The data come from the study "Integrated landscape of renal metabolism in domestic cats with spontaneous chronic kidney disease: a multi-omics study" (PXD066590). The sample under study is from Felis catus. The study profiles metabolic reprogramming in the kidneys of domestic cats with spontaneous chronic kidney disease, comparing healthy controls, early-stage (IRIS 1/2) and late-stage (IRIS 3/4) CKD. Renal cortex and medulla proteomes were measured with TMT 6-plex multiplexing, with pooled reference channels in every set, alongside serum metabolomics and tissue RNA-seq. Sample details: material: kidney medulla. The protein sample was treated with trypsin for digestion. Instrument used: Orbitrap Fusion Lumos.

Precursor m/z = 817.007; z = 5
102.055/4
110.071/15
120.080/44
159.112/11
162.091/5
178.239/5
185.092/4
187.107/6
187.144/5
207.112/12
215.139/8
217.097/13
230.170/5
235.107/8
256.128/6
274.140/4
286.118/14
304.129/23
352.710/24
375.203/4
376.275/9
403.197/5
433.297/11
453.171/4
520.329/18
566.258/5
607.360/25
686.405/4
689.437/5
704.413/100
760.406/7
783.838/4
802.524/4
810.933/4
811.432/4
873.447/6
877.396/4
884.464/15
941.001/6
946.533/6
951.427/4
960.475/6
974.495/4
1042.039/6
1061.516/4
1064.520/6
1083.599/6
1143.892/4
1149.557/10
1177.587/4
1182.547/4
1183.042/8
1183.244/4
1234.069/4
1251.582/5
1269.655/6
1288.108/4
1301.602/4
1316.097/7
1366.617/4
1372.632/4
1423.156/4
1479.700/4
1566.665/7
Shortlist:
  FSSVLTPTLREFESMGSESDIFTHLGEHELPSSGK(tmt) | 0.90
Monoisotopic mass: 4079.9989 Da; Bonds covered: 15 of 34; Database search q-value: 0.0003; Order taken from the database: F1-S2, S3-L5, P7-E18, S19-D20, H24-L25, G26-E27, H28-L30
Peak identities: 102.055: Imm-E; 110.071: Imm-H; 120.080: Imm-F; 159.112: int SV-CO; 185.092: int PS; 187.107: int SV; 187.144: int LT-CO; 207.112: a2; 215.139: int LT; 217.097: b2-H2O; 230.170: whole tag; 235.107: b2; 256.128: int SSV-H2O; 274.140: int SSV; 304.129: b3-H2O; 352.710: y5++; 376.275: y1; 403.197: b4-H2O; 433.297: y2; 453.171: int GEHE; 520.329: y3; 607.360: y4; 686.405: y5-H2O; 704.413: y5; 760.406: y12++; 810.933: y13++; 811.432: y13++ M+1; 884.464: y14++; 941.001: y15++; 1042.039: y17++; 1083.599: y8; 1149.557: y29+++; 1183.244: y30+++; 1269.655: y10